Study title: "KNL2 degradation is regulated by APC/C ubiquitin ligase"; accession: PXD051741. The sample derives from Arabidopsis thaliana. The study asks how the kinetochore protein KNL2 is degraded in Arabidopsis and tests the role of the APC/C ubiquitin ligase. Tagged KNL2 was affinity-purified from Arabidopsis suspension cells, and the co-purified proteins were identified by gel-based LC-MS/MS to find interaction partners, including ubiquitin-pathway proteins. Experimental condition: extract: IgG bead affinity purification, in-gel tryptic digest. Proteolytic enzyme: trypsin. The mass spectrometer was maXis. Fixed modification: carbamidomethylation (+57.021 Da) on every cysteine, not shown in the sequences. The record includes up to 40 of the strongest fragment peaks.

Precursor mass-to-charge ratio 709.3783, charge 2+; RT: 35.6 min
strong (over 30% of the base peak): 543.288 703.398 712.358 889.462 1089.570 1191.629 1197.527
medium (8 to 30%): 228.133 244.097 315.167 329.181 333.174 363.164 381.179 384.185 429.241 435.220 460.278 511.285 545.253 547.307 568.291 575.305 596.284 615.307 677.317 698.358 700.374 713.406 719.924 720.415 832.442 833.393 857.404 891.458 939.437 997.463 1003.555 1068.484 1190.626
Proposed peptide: QVTSLGEGVSLEAK
Probability correct: 99%
Intensity explained: 34%
Bond coverage: 7 of 13
Stretches of unproven order: Q1-V2, S4-L5, G8-V9, L11-K14
Assignments: b2 228.133; b3 329.181; y4 460.278; b5-H2O 511.285; y5 547.307; prec-H2O^2+ 700.374; y7 703.398; y8 832.442; y9 889.462; y11 1089.570; y12 1190.626